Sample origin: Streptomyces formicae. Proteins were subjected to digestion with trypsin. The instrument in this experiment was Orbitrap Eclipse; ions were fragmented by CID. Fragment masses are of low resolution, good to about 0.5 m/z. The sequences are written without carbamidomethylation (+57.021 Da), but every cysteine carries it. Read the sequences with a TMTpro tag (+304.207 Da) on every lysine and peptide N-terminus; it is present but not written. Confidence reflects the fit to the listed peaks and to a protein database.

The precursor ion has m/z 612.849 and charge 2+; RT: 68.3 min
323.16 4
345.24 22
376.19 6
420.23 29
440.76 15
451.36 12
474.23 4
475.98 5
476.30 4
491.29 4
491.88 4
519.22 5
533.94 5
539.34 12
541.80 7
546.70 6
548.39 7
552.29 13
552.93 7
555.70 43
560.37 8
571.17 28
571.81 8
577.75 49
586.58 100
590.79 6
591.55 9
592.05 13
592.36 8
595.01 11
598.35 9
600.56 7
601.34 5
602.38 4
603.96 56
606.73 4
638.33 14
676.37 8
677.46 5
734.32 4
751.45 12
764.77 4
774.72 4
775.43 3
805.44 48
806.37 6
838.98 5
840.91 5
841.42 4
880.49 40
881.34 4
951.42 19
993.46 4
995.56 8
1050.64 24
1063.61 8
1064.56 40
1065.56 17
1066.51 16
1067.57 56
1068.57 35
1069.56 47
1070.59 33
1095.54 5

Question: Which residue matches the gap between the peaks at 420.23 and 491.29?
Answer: gap=71.06; residue=alanine (A); residue mass=71.04

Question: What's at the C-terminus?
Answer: Arginine, symbol R.

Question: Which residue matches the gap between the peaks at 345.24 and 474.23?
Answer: It works out to 128.99, which fits glutamate (E) (residue mass 129.04).

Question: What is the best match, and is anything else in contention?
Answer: DAFIEAVR [99%]

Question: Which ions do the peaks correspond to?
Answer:
603.96 precursor-H2O²⁺
805.44 y7
880.49 b5
420.23 b1
1050.64 b7
345.24 y3
951.42 b6
638.33 b3
751.45 b4
806.37 y7 M+1
734.32 y6
881.34 b5 M+1
491.29 b2
474.23 y4